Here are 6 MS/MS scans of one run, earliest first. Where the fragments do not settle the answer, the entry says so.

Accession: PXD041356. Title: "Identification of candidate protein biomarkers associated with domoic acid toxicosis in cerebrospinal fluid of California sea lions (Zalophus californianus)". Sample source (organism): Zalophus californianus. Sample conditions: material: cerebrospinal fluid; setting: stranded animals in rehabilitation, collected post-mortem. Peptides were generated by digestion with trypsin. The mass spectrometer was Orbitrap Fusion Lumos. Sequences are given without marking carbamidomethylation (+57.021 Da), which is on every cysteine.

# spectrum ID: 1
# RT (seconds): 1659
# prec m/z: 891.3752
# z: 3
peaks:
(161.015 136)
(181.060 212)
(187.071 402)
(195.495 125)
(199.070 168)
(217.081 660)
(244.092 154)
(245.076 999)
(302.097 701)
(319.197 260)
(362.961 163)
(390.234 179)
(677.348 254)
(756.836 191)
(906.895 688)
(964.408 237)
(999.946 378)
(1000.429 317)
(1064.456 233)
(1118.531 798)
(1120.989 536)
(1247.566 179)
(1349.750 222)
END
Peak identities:
- y(3) +TAK, 319.20
- y(4) +A, 390.23
- y(7) +TGE, 677.35
- y(11), 1118.53
- y(12) +E, 1247.57
- y(14)++ +HQ, 756.84
- y(18)++, 906.90
- y(19)++ +D, 964.41
- y(20)++ +A, 999.95
- y(24)++, 1120.99
- b(2) +DE, 245.08
- b(3) +G, 302.10
- a(2), 217.08
- EG internal, 187.07
- GEG internal, 244.09
Possible identities: {"DEGEGGGAADGAGDHQEPSQETGEATAK isolated at M+1": "90%"}
Modified residues: none | Cleavages seen: 12 of 27

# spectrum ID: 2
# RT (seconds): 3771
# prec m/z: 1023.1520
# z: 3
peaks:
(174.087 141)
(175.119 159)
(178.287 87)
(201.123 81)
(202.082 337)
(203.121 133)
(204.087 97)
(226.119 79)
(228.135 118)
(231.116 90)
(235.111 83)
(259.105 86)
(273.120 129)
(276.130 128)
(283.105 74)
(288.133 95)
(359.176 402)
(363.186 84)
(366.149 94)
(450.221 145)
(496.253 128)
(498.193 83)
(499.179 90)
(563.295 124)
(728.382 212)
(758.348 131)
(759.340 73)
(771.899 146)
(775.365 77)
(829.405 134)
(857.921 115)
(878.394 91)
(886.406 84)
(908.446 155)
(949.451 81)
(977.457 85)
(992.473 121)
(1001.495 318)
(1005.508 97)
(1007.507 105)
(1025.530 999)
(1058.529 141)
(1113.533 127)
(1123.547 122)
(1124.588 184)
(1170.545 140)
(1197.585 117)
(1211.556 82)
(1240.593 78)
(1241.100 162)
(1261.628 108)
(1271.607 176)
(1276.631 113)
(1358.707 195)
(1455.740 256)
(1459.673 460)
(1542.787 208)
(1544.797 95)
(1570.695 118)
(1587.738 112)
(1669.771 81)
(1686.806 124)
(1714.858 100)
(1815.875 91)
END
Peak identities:
- y(3) +TDK, 363.19
- y(4) +S, 450.22
- y(5) +L, 563.30
- y(7) +HE, 829.41
- y(9) +PV, 1025.53
- y(10) +V, 1124.59
- y(12) +PH, 1358.71
- y(13) +P, 1455.74
- y(13)++, 728.38
- y(14) +S, 1542.79
- y(14)++, 771.90
- y(16) +GD, 1714.86
- y(16)++, 857.92
- y(17) +T, 1815.88
- y(17)++, 908.45
- y(18)++ +W, 1001.50
- y(20)++ +MI, 1123.55
- y(22)++ +SF, 1240.59
- b(2) +NS, 202.08
- b(3) +G, 259.11
- y(9)-H2O, 1007.51
- y(18)-H2O++, 992.47
- b(5)-H2O, 498.19
- b(5)-NH3, 499.18
- a(2), 174.09
- LS internal, 201.12
- SGQ internal, 273.12
- WT internal, 288.13
- SFM internal, 366.15
- y(22)++ 13C, 1241.10
Possible identities: {"NSGQEASFMIWTGDSPPHVPVHELSTDK isolated at M+1": "99%"}
Modified residues: none | Cleavages seen: 16 of 27

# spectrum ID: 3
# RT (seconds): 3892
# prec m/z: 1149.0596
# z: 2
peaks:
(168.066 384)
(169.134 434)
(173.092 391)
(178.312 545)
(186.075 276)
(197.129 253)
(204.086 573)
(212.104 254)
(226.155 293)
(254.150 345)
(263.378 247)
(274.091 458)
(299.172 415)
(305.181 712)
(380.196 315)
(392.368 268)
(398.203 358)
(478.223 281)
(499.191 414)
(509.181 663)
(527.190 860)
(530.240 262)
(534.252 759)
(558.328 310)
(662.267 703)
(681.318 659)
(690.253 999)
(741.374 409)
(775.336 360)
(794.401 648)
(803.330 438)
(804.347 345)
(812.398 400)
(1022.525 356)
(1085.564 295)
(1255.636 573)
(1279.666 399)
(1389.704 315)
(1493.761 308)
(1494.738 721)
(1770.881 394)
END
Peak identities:
- y(3) +GTK, 305.18
- y(5) +ND, 534.25
- y(6) +F, 681.32
- y(7) +L, 794.40
- y(14), 1494.74
- y(16) +YI, 1770.88
- b(4), 527.19
- b(5) +Y, 690.25
- b(6) +I, 803.33
- y(13)-H2O, 1389.70
- b(4)-H2O, 509.18
- a(4), 499.19
- QGL internal, 299.17
Possible identities: {"EMEHYISQGLSVQ[+0.9840]LFNDGTK": "70%", "EMEHYISQGLSVQLFNDGTK isolated at M+1": "15%"}

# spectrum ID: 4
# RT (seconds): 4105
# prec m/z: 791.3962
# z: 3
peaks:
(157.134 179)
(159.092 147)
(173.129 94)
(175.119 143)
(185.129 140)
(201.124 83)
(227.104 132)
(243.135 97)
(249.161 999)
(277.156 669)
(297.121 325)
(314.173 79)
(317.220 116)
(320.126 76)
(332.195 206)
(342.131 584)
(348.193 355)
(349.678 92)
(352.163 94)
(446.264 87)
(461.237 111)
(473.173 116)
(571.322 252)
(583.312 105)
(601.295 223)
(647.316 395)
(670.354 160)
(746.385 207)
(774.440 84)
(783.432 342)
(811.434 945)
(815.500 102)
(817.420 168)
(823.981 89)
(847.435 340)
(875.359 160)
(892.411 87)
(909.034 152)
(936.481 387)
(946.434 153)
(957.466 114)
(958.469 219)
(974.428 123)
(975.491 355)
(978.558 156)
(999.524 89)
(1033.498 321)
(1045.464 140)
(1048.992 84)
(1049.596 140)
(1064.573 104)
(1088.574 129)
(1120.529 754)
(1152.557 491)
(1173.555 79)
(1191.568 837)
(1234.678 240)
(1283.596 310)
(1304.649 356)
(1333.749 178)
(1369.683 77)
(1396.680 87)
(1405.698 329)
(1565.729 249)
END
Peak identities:
- y(4), 332.20
- y(5) +E, 461.24
- y(6) +W, 647.32
- y(7) +V, 746.39
- y(8) +T, 847.44
- y(9) +Q, 975.49
- y(10) +I, 1088.57
- b(5), 601.30
- b(6)++ +P, 349.68
- b(7) +L, 811.43
- b(10) +PED, 1152.56
- b(11) +M, 1283.60
- b(12) +I, 1396.68
- y(2)-NH3, 201.12
- y(9)-NH3, 958.47
- PED internal, 342.13
- PEDM internal, 473.17
- imm(W), 159.09
Possible identities: {"VREESPLPEDMIQTVWEGGAK isolated at M+1": "99%"}
Modified residues: none | Cleavages seen: 11 of 20

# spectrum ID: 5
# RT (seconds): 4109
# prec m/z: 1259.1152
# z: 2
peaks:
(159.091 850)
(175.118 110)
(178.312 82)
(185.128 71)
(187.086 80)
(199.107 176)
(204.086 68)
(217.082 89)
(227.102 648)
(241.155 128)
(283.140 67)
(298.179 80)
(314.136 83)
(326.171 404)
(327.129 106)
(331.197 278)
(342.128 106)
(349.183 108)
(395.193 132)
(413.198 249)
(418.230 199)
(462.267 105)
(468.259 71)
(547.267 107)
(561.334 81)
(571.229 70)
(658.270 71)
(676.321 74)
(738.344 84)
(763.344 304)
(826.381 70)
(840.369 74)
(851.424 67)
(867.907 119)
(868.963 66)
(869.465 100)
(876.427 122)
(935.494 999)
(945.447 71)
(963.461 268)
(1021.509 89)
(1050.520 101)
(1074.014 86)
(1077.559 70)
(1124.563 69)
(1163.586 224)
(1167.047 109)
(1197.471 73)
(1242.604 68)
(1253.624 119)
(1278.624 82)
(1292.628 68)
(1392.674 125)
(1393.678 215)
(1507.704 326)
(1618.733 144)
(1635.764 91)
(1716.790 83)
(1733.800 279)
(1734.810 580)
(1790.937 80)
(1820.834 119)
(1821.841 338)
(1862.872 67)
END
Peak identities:
- y(3) +PSK, 331.20
- y(4) +S, 418.23
- y(5) +E, 547.27
- y(6) +E, 676.32
- y(7) +S, 763.34
- y(8) +L, 876.43
- y(9) +S, 963.46
- y(11) +SL, 1163.59
- y(13) +TQ, 1392.67
- y(14) +D, 1507.70
- y(16) +PE, 1733.80
- y(17) +S, 1820.83
- b(2) +AL, 185.13
- b(4) +WP, 468.26
- y(9)-H2O, 945.45
- y(15)-H2O, 1618.73
- y(16)-NH3, 1716.79
- SPE internal, 314.14
- PEV internal, 326.17
- PED internal, 342.13
- PEDTQS internal, 658.27
- imm(W), 159.09
- y(13) 13C, 1393.68
- y(16) 13C, 1734.81
- y(17) 13C, 1821.84
Possible identities: {"ALWPEVSPEDTQSLSLSEESPSK isolated at M+1": "98%"}
Modified residues: none | Cleavages seen: 14 of 22

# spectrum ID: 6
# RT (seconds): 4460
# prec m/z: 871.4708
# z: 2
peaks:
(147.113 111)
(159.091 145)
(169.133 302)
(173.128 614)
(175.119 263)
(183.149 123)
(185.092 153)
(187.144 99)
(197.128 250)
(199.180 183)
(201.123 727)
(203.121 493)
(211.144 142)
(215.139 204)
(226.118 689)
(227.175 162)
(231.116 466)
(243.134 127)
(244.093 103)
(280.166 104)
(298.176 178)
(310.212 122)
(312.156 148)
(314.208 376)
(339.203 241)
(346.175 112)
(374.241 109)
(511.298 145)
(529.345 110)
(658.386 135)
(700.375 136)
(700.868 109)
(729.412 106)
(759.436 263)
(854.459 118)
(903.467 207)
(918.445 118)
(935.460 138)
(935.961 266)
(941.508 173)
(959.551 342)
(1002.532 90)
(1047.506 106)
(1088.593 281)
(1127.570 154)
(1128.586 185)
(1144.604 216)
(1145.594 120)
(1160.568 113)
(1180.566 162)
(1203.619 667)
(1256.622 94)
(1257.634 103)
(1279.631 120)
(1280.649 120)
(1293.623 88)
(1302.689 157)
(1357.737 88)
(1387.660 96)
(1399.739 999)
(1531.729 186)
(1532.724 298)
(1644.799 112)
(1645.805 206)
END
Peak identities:
- y(1) +K, 147.11
- y(6), 759.44
- y(10), 1145.59
- b(2) +LL, 227.18
- b(8), 854.46
- y(3)-NH3, 314.21
- y(10)-H2O, 1127.57
- y(11)-NH3, 1256.62
- a(2), 199.18
- imm(W), 159.09
- y(11)-NH3 13C, 1257.63
Possible identities: {"LLLEQAADEIWEAIK": "35%"}